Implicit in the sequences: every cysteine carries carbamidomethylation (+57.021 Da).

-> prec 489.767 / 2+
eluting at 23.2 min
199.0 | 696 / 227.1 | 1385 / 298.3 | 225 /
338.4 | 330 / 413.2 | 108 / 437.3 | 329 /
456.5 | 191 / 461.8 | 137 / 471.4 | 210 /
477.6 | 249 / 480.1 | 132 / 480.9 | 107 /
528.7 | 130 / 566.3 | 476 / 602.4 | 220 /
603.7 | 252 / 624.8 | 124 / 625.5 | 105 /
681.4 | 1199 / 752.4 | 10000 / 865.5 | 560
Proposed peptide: ILADEVYR (99%)
Elemental formula: C44H71N11O14; Calculated mass: 977.5182 Da; Backbone bonds with an ion: 6 of 7; Protein match: Aminotransferase (CLNEO_23410, A0A136WD18); Residues: 198-205; Cleavage: one end was not made by the enzyme; Order taken from the database: Y7-R8
Marked peaks: y6 = 752.4; b2 = 227.1; y5 = 681.4; y7 = 865.5; y4 = 566.3; y2 = 338.4; y3 = 437.3; b3 = 298.3; b4 = 413.2

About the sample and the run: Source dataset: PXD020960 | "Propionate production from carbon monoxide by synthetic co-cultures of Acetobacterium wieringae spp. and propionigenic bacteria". Species in the dataset: Acetobacterium wieringae and Anaerotignum neopropionicum DSM 3847. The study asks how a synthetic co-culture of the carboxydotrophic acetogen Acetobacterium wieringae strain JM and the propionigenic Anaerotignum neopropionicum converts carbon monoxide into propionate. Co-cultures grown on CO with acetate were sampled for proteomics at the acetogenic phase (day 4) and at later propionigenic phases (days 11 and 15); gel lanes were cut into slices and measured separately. The sample: strain: Acetobacterium wieringae strain JM + Anaerotignum neopropionicum DSM 3847; material: cell pellet; treatment: carbon monoxide with 20 mM acetate; medium: basal medium with 1 mM formate, 0.1 g/L yeast extract, 20 mM acetate, CO/N2/CO2 (50:30:20) headspace; time: day 15; extract: SDS lysate, in-gel trypsin digest; fraction: gel slice 2. Digestion of the proteins employed trypsin. MS/MS on LTQ Orbitrap, fragmentation by CID. MS2 resolution: low (0.5 m/z tolerance).